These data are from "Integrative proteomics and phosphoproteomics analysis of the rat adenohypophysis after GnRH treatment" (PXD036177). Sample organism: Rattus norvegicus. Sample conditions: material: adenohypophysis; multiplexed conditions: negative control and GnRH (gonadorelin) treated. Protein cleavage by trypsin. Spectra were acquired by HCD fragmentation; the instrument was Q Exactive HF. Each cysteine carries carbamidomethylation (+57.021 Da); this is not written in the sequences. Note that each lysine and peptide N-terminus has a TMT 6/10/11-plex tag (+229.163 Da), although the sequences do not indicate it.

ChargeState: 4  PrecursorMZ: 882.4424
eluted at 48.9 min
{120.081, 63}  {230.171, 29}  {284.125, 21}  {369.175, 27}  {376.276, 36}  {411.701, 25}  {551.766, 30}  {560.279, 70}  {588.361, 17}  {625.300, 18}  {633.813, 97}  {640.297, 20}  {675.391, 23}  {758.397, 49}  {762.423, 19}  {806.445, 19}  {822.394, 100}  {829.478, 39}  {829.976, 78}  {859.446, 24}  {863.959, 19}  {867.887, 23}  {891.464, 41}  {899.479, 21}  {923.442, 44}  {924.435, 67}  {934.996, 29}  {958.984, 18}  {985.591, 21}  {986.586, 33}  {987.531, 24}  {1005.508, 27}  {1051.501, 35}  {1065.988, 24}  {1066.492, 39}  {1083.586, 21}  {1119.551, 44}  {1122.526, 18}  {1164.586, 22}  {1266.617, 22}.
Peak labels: 822.39 is y6+ | 411.70 is y6++ | 923.44 is y7+ | 1051.50 is y8+ | 1164.59 is y9+ | 958.98 is y17++ | 588.36 is b4+ | 675.39 is b5+ | 762.42 is b6+ | 891.46 is b7+ | 1005.51 is b8+ | 1119.55 is b9+ | 1266.62 is b10+ | 758.40 is y6-CH4SO+ | 859.45 is y7-CH4SO+ | 120.08 is imm F | 230.17 is tag ion
Candidates, best first:
* IASSSSENNFLSGSPSSPVGDILQTPQFQM[Oxidation]R 0.90
Calculated monoisotopic mass: 3525.7249 Da
Precursor mass error: +4.4 ppm
Matched intensity: 43%
Observed mass: 3525.740 Da
Order not shown by the fragments: I1-S4, L11-S14, P15-I22, P26-R31